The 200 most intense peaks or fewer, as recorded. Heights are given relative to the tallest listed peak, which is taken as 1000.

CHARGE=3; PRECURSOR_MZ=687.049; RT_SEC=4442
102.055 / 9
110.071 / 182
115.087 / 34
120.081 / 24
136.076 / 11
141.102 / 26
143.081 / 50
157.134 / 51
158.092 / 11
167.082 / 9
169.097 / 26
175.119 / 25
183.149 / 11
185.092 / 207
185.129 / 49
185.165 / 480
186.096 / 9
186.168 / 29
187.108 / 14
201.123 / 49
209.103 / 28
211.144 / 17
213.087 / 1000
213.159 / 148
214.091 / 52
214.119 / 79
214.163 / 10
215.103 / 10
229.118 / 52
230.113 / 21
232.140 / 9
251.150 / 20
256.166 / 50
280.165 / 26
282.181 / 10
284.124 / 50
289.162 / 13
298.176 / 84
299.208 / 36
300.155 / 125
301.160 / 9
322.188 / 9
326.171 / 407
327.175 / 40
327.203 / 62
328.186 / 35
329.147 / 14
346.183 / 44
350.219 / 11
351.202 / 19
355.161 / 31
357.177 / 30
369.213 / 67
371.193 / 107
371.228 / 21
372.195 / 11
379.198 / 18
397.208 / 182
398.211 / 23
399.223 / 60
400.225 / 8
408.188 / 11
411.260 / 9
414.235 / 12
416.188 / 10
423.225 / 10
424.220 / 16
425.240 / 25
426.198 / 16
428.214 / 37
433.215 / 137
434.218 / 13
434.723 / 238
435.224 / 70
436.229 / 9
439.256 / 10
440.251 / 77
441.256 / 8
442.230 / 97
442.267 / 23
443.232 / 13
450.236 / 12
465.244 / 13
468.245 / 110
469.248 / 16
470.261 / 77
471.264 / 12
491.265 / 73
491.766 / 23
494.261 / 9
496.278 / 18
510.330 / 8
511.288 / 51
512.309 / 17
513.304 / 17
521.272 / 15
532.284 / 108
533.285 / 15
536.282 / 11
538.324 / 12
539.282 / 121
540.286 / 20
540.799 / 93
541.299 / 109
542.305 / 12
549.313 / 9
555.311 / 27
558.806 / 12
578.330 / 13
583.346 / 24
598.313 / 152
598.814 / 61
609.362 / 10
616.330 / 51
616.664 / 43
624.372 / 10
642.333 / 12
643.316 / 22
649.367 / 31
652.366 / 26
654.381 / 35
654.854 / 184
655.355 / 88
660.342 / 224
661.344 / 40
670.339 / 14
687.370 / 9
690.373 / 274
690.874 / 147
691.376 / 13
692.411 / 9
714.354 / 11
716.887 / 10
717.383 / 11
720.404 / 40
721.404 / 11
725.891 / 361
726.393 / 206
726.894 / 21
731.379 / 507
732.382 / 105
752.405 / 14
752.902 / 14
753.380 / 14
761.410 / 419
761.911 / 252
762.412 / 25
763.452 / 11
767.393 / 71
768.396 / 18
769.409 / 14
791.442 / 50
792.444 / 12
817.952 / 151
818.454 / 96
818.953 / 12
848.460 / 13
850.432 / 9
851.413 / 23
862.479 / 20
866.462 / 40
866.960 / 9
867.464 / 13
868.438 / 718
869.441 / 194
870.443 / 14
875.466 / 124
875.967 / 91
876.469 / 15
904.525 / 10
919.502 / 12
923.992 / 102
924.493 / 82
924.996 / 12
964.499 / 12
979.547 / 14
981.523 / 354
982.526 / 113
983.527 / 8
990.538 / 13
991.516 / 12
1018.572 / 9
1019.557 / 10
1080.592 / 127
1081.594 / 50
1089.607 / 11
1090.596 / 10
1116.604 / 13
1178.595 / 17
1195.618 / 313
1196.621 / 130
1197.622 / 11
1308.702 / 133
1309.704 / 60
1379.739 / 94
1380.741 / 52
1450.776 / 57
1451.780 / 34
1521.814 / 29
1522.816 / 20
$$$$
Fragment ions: 110.07: imm. H, 115.09: AA-CO internal, 143.08: AA internal, 157.13: IA-CO internal, 158.09: y(1)-NH3, 169.10: VS-H2O internal, 175.12: y(1), 183.15: LP-CO internal, 185.09: PD-CO internal, 185.13: IA internal, 185.17: a(2), 186.10: PD-CO internal isotope, 186.17: a(2) isotope, 187.11: VS internal, 201.12: DI-CO internal, 209.10: HA internal, 211.14: LP internal, 213.09: PD internal, 213.16: b(2), 214.09: PD internal isotope, 214.12: AAA internal, 214.16: b(2) isotope, 215.10: DV internal, 229.12: DI internal, 232.14: y(2), 251.15: IH internal, 256.17: IAA internal, 289.16: y(3), 300.16: DIA internal, 301.16: DIA internal isotope, 322.19: IHA internal, 326.17: LPD internal, 327.18: LPD internal isotope, 327.20: IAAA internal, 328.19: IDV internal, 346.18: y(4), 350.22: VIH internal, 371.19: DIAA internal, 372.20: DIAA internal isotope, 397.21: PDIA internal, 398.21: PDIA internal isotope, 399.22: AIDV internal, 400.23: AIDV internal isotope, 416.19: y(5)-NH3, 425.24: b(4), 433.22: y(5), 434.22: y(5) isotope, 434.72: y(9)++, 435.22: y(9)++ isotope, 436.23: HAQV internal, 439.26: LPDI internal, 465.24: DVIH internal, 468.25: PDIAA internal, 469.25: PDIAA internal isotope, 491.27: y(10)++, 491.77: y(10)++ isotope, 510.33: a(5), 532.28: y(6), 533.29: y(6) isotope, 538.32: b(5), 539.28: PDIAAA internal, 540.29: PDIAAA internal isotope, 540.80: y(11)++, 541.30: y(11)++ isotope, 598.31: y(12)++, 598.81: y(12)++ isotope, 609.36: b(6), 616.33: y(19)+++, 616.66: y(19)+++ isotope, 642.33: y(7)-H2O, 643.32: y(7)-NH3, 654.85: y(13)++, 655.36: y(13)++ isotope, 660.34: y(7), 661.34: y(7) isotope, 690.37: y(14)++, 690.87: y(14)++ isotope, 691.38: y(14)++ 2nd isotope, 714.35: y(8)-NH3, 716.89: y(15)-H2O++, 717.38: y(15)-NH3++, 725.89: y(15)++, 726.39: y(15)++ isotope, 726.89: y(15)++ 2nd isotope, 731.38: y(8), 732.38: y(8) isotope, 752.41: y(16)-H2O++, 752.90: y(16)-H2O++ isotope, 761.41: y(16)++, 761.91: y(16)++ isotope, 762.41: y(16)++ 2nd isotope, 817.95: y(17)++, 818.45: y(17)++ isotope, 818.95: y(17)++ 2nd isotope, 850.43: y(9)-H2O, 851.41: y(9)-NH3, 866.46: y(18)-H2O++, 866.96: y(18)-H2O++ isotope, 867.46: y(18)-H2O++ 2nd isotope, 868.44: y(9), 869.44: y(9) isotope, 870.44: y(9) 2nd isotope, 875.47: y(18)++, 875.97: y(18)++ isotope, 876.47: y(18)++ 2nd isotope, 923.99: y(19)++, 924.49: y(19)++ isotope, 925.00: y(19)++ 2nd isotope, 964.50: y(10)-NH3, 979.55: b(10), 981.52: y(10), 982.53: y(10) isotope, 983.53: y(10) 2nd isotope, 1080.59: y(11), 1081.59: y(11) isotope, 1178.60: y(12)-NH3, 1195.62: y(12), 1196.62: y(12) isotope, 1197.62: y(12) 2nd isotope, 1308.70: y(13), 1309.70: y(13) isotope, 1379.74: y(14), 1380.74: y(14) isotope, 1450.78: y(15), 1451.78: y(15) isotope, 1521.81: y(16), 1522.82: y(16) isotope
Suggested sequence: VLPDIAAAIDVIHAQVSGGGR (prob. 99%)
Formula: C90H151N27O28 | Bonds covered: 19 of 20 | Measured neutral mass: 2058.125 Da | Residues the ladder does not order: V1-L2

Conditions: Protease: trypsin. Acquired with HCD fragmentation.